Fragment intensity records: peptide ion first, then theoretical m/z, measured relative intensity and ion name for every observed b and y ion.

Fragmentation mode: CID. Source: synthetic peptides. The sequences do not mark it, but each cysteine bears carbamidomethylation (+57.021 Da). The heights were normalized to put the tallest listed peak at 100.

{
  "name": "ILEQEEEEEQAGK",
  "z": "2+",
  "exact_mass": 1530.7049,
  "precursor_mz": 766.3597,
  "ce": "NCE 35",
  "moz": [227.1754, 275.1714, 331.1612, 356.2180, 395.6825, 403.2299, 460.2038, 484.2766, 524.7251, 532.2725, 588.7544, 613.3192, 653.2757, 661.3151, 709.8177, 742.3618, 790.3577, 871.4044, 919.4003, 1000.4470, 1048.4429, 1129.4895, 1176.5015, 1257.5481, 1305.5441, 1328.5852, 1385.6067, 1418.6282],
  "height": [13, 29, 2, 17, 6, 29, 6, 31, 7, 52, 16, 34, 71, 63, 24, 43, 87, 29, 100, 31, 83, 33, 63, 36, 69, 37, 14, 3],
  "label": ["b2", "y3", "y6(2+)", "b3", "y7(2+)", "y4", "y8(2+)", "b4", "y9(2+)", "y5", "y10(2+)", "b5", "y11(2+)", "y6", "y12(2+)", "b6", "y7", "b7", "y8", "b8", "y9", "b9", "y10", "b10", "y11", "b11", "b12", "y12"]
}

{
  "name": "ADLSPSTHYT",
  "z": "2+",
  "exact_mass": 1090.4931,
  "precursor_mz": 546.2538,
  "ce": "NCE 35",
  "moz": [187.0713, 283.1288, 300.1554, 353.1638, 387.1874, 396.6798, 405.1931, 420.1878, 453.2218, 484.2402, 486.7247, 510.7353, 521.2354, 608.2675, 672.3199, 705.3203, 792.3522, 809.3788, 905.4363, 972.4421],
  "height": [4, 1, 10, 11, 31, 2, 2, 2, 21, 6, 7, 9, 4, 3, 3, 100, 38, 2, 9, 3],
  "label": ["b2", "y2", "b3", "y6(2+)", "b4", "y7(2+)", "b8(2+)", "y3", "y8(2+)", "b5", "b9(2+)", "y9(2+)", "y4", "y5", "b7", "y6", "y7", "b8", "y8", "b9"]
}

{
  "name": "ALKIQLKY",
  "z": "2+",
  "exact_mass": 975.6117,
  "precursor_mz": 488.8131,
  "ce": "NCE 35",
  "moz": [182.0812, 185.1284, 310.1761, 313.2234, 396.7525, 398.2762, 423.2602, 426.3075, 453.2946, 551.3188, 554.3661, 664.4028, 667.4501, 792.4978, 795.5451, 905.5818],
  "height": [31, 11, 19, 7, 100, 34, 17, 26, 27, 18, 19, 53, 78, 42, 43, 1],
  "label": ["y1", "b2", "y2", "b3", "y6(2+)", "b7(2+)", "y3", "b4", "y7(2+)", "y4", "b5", "y5", "b6", "y6", "b7", "y7"]
}

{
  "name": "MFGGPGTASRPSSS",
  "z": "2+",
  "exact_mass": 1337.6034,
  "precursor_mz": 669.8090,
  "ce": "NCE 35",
  "moz": [279.1162, 280.1139, 336.1376, 377.1667, 393.1591, 396.6960, 473.7331, 481.7293, 490.2119, 502.2438, 530.7545, 533.2678, 547.2333, 573.7717, 604.2888, 617.2877, 620.2998, 648.2810, 691.3369, 719.3181, 792.3846, 806.3502, 849.4061, 946.4589, 962.4512, 1003.4803, 1060.5018, 1146.5360, 1207.5702],
  "height": [16, 3, 13, 40, 17, 1, 31, 1, 3, 14, 38, 26, 11, 17, 46, 43, 76, 26, 86, 9, 26, 5, 16, 100, 92, 29, 86, 2, 6],
  "label": ["b2", "y3", "b3", "y4", "b4", "y8(2+)", "y10(2+)", "b10(2+)", "b5", "y11(2+)", "y12(2+)", "y5", "b6", "b12(2+)", "y13(2+)", "b13(2+)", "y6", "b7", "y7", "b8", "y8", "b9", "y9", "y10", "b10", "y11", "y12", "b12", "y13"]
}